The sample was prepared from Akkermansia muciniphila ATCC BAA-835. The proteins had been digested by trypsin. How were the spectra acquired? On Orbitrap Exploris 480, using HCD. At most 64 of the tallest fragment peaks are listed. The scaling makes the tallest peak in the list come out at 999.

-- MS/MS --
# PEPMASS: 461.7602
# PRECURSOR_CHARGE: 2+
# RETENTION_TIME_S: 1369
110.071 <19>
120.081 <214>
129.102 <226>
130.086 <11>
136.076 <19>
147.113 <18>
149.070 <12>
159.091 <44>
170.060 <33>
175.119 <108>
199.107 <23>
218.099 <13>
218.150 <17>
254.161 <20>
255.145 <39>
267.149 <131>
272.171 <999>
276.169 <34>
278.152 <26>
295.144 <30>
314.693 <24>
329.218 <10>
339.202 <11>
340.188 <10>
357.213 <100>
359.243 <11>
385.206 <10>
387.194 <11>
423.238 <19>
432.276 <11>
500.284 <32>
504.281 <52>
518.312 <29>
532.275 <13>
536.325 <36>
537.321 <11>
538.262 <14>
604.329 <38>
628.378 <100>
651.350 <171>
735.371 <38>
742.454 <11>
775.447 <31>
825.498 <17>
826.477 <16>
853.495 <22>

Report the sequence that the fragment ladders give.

A precursor at m/z 461.7602 with charge 2+ means a neutral mass of 921.506 Da.

y series (read from the C-terminus; start 19.018, water plus a proton):
y1 175.119: +156.101 = R
y2 272.171: +97.052 = P
y4 500.284: +228.113 = maybe D + L/I, or E + V, or M + P; order not shown
y5 628.378: +128.094 = K
y6 775.447: +147.069 = F
From the last y ion to the intact peptide (MH+): 147.07 = F

b ions, from the N-terminus, starting at a proton (1.007):
b2 295.144: +294.137 = perhaps F + F
b3 423.238: +128.094 = K
b4 536.325: +113.087 = L/I
b5 651.350: +115.025 = D
Delta mass, final b ion to full peptide (MH+ minus water): 253.15 = maybe P + R; order not shown

For the matched peptide, FFKLDPR, the calculated mass is 921.507 Da. The masses do not tell L from I, so that choice is not read from the ladders.

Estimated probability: 0.99
Matched peaks: 175.119 y1+ | 272.171 y2+ | 500.284 y4+ | 628.378 y5+ | 314.693 y5++ | 775.447 y6+ | 295.144 b2+ | 423.238 b3+ | 536.325 b4+ | 651.350 b5+ | 254.161 y2-H2O+ | 255.145 y2-NH3+ | 518.312 b4-H2O+ | 267.149 a2+ | 276.169 int. FK | 357.213 int. KLD | 504.281 int. FKLD | 120.081 Imm-F